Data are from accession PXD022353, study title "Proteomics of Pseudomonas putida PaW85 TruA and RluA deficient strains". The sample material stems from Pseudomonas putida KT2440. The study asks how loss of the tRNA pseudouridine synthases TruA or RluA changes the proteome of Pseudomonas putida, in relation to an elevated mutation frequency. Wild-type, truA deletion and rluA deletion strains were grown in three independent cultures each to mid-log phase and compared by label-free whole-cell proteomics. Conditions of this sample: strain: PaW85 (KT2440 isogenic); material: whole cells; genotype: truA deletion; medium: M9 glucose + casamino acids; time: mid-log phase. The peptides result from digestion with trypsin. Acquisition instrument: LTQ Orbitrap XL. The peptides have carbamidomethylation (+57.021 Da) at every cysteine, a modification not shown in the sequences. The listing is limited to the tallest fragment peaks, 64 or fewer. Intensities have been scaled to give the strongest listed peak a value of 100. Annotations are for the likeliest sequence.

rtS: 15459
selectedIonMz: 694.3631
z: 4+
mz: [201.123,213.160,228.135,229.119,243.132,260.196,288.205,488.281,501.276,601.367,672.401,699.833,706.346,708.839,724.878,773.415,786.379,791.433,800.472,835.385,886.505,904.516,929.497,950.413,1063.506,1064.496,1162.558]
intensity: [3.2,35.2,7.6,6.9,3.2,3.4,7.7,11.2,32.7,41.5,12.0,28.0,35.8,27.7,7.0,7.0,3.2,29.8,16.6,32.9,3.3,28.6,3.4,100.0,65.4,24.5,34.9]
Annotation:
ion	m/z
y5	601.367
b13-H2O++	708.839
y7	800.472
y6	672.401
y4	488.281
y2	288.205
y8	929.497
Top candidate: LQHHAAQMTVDTTVQALEQALAELR
How sure: strong
Modified residues: none
Theoretical neutral mass: 2773.4181 Da
Mass error: +1.9 ppm
Share of listed intensity explained: 20%
Source protein: Nuclease SbcCD subunit C (sbcC, Q88LB1)
Location: 983-1007
Organism: Pseudomonas putida
Neutral mass: 2773.423 Da